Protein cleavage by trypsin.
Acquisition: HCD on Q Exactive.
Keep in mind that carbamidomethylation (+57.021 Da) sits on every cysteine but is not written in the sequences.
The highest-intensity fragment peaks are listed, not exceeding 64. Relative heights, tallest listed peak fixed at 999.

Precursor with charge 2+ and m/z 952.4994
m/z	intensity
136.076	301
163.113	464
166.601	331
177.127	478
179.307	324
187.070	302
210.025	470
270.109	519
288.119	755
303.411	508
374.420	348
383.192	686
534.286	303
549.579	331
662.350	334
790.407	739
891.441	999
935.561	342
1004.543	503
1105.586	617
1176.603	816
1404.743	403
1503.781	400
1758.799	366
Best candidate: ADTIVDIATLTGAQGTATGK - 99%
Mods: none
Theoretical neutral mass: 1902.9898 Da
Mass error: -2.9 ppm
Explained intensity: 63%
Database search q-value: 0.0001
Neutral mass: 1902.984 Da
Assignments: 187.070 = b2, 270.109 = b3-18, 288.119 = b3, 383.192 = b4-18, 534.286 = y6, 662.350 = y7, 790.407 = y9, 891.441 = y10, 1004.543 = y11, 1105.586 = y12, 1176.603 = y13, 1404.743 = y15, 1503.781 = y16